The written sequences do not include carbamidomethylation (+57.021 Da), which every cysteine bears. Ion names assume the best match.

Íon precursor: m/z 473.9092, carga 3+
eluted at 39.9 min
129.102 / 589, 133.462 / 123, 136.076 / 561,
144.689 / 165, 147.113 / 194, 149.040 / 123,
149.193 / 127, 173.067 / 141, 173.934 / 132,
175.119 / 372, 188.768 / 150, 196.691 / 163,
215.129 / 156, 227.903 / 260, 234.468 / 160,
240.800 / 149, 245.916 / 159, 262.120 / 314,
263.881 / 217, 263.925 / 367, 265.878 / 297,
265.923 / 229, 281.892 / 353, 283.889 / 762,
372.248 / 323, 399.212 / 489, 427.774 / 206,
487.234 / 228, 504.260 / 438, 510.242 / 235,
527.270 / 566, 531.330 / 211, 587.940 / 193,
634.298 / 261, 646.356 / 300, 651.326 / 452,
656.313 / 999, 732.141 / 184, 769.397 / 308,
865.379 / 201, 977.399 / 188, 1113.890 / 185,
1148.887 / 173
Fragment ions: 175.119 y1 | 399.212 y3 | 487.234 b4-NH3 | 504.260 b4 | 510.242 y4-NH3 | 527.270 y4 | 634.298 b5-NH3 | 651.326 b5 | 656.313 y5 | 769.397 y6
Peptide call: KNFNFLEQSHR
ID confidence: confident
Modified residues: none
Elemental formula: C63H94N20O18
Error: +0.2 ppm
Share of listed intensity explained: 35%
Cleavages seen: 6 of 10
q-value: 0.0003
Protein's organism: Plasmodium berghei
Observed mass: 1418.706 Da
Stretches of unproven order: K1-N4, S9-H10

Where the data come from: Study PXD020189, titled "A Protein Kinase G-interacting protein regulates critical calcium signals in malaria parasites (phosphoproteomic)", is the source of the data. Derived from Plasmodium berghei ANKA. Sample conditions: strain: ANKA. Proteolysis: trypsin. Mass spectrometer used: Orbitrap Fusion Lumos.